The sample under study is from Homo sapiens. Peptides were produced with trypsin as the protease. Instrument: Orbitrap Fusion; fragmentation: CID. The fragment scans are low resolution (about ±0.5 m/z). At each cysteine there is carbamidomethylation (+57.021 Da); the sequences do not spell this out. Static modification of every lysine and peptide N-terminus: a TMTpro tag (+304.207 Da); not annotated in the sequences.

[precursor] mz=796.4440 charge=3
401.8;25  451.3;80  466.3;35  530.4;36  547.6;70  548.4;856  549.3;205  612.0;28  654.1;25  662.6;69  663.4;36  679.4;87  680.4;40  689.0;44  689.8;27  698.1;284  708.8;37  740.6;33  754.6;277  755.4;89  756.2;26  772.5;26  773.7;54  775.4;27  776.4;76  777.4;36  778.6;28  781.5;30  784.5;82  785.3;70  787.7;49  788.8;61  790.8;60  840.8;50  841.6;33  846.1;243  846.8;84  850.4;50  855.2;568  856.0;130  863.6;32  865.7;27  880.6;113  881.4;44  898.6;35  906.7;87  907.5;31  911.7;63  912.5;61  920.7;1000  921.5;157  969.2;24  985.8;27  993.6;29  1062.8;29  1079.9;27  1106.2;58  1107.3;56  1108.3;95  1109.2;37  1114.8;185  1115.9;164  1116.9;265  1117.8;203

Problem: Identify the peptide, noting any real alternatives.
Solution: IIRDEQYTALSNMPK
Conf.: firm
Runners-up: none

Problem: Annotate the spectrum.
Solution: 451.3: y1, 548.4: y2, 679.4: y3, 880.6: y5, 993.6: y6, 985.8: y14 2+, 612.0: b7 2+, 698.1: b9 2+, 754.6: b10 2+, 855.2: b12 2+, 920.7: b13 2+, 969.2: b14 2+, 846.1: b12-H2O 2+, 784.5: b4-H2O or y11-H2O 2+, 549.3: y2 isotope, 680.4: y3 isotope, 881.4: y5 isotope

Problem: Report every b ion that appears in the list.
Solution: b7, b9, b10, b12, b13 and b14.

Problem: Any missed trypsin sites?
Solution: 1 altogether: after R3.

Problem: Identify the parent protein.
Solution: Leucyl-cystinyl aminopeptidase (LNPEP, Q9UIQ6), residues 319 to 333.